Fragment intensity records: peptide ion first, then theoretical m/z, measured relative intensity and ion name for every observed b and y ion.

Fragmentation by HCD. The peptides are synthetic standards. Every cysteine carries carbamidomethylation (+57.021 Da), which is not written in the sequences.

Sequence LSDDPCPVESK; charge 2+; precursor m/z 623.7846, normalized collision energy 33
147.11	21	y1
201.12	74	b2
234.14	49	y2
316.15	17	b3
363.19	23	y3
408.70	23	y7^2
431.18	31	b4
462.26	4	y4
466.21	2	y8^2
528.23	3	b5
559.31	100	y5
688.26	6	b6
719.34	14	y6
816.39	81	y7
931.42	9	y8
1046.45	10	y9
1133.48	7	y10

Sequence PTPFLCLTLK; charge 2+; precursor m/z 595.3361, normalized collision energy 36
147.11	20	y1
199.11	59	b2
260.20	13	y2
361.24	21	y3
443.23	4	b4
474.33	18	y4
496.29	55	y8^2
546.81	3	y9^2
556.31	1	b5
634.36	52	y5
747.44	92	y6
894.51	80	y7
991.56	100	y8
1092.61	6	y9

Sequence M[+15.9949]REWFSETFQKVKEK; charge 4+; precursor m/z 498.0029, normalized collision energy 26
147.11	3	y1
276.16	2	y2
310.14	8	b4^2
383.67	5	b5^2
404.25	2	y3
408.56	11	y10^3
427.19	4	b6^2
433.19	4	b3
453.77	4	y7^2
457.58	7	y11^3
503.32	2	y4
504.30	20	y8^2
568.82	18	y9^2
612.34	100	y10^2
614.66	2	y14^3
619.27	29	b4
631.41	2	y5
685.87	17	y11^2
759.47	1	y6
766.33	6	b5

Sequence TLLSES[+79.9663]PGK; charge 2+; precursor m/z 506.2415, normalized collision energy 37
147.11	28	y1
204.13	10	y2
215.14	69	b2
301.19	100	y3
328.22	2	b3
468.19	8	y4
597.23	1	y5
684.26	29	y6
797.34	27	y7
910.43	1	y8

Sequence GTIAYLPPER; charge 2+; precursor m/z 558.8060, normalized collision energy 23
175.12	1	y1
272.16	8	b3
304.16	1	y2
343.20	17	b4
401.21	2	y3
479.77	4	y8^2
498.27	100	y4
506.26	13	b5
530.30	3	y9^2
611.35	33	y5
619.34	17	b6
774.41	43	y6
845.45	28	y7
958.54	2	y8

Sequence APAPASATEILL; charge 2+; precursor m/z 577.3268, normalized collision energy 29
132.10	42	y1
169.10	3	b2
240.13	5	b3
245.19	54	y2
337.19	5	b4
408.22	4	b5
495.26	5	b6
566.29	4	b7
667.34	6	b8
796.38	100	b9
909.47	99	b10
1022.55	13	b11

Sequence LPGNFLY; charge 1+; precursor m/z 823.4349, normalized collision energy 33
182.08	3	y1
211.14	14	b2
268.17	8	b3
295.17	8	y2
382.21	51	b4
529.28	100	b5
642.36	20	b6
710.35	53	y6

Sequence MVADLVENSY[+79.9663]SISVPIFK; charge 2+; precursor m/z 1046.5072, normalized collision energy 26
231.12	4	b2
294.18	8	y2
417.18	7	b4
504.32	100	y4
530.26	19	b5
629.33	7	b6
690.42	20	y6
758.38	4	b7
959.45	5	b9
1133.56	7	y9
1220.60	6	y10
1334.64	21	y11
1463.68	15	y12
1562.75	7	y13

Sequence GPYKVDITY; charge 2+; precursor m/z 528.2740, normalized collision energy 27
155.08	10	b2
182.08	100	y1
283.13	51	y2
318.14	5	b3
330.67	2	b6^2
387.21	4	b7^2
437.74	13	b8^2
446.24	8	b4
499.76	7	y8^2
545.31	8	b5
660.34	18	b6
738.40	7	y6
773.42	74	b7
874.47	71	b8
901.47	13	y7